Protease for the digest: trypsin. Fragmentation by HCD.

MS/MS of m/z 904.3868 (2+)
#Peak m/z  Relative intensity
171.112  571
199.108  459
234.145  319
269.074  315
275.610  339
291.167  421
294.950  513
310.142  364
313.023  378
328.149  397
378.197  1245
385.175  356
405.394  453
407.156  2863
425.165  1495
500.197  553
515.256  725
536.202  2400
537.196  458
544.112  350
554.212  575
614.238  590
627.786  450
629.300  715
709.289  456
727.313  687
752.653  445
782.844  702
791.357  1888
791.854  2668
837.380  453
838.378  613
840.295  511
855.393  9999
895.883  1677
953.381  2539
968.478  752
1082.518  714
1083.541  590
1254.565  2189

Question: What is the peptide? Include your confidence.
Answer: (-17.03)-QDPTEGDNLPENHSGSK (0.99)

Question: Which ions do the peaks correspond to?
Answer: y8+ (855.393), b4-H2O+ (407.156), y15++ isotope (791.854), b9+ (953.381), b5-H2O+ (536.202), y12+ (1254.565), y15++ (791.357), parent-NH3++ (895.883), b4+ (425.165), y4+ (378.197), y9+ (968.478), y5+ (515.256), y6+ (629.300), y10+ (1082.518), y15-NH3++ (782.844), internal PTEGDN (614.238), b5+ (554.212), internal PT-CO (171.112), internal PTEGD (500.197), b8+ (840.295), internal PT (199.108), y8-H2O+ (837.380), y12++ (627.786), y3+ (291.167), internal PTE (328.149), internal PTE-H2O (310.142), y2+ (234.145)

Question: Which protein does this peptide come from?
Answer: Alsin (ALS2, Q96Q42), residues 641 to 657.

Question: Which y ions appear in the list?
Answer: y2, y3, y4, y5, y6, y8, y9, y10, y12 and y15.

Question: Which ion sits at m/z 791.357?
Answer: m/z 791.357: y15++, the last 15 residues (PTEGDNLPENHSGSK), charge 2+.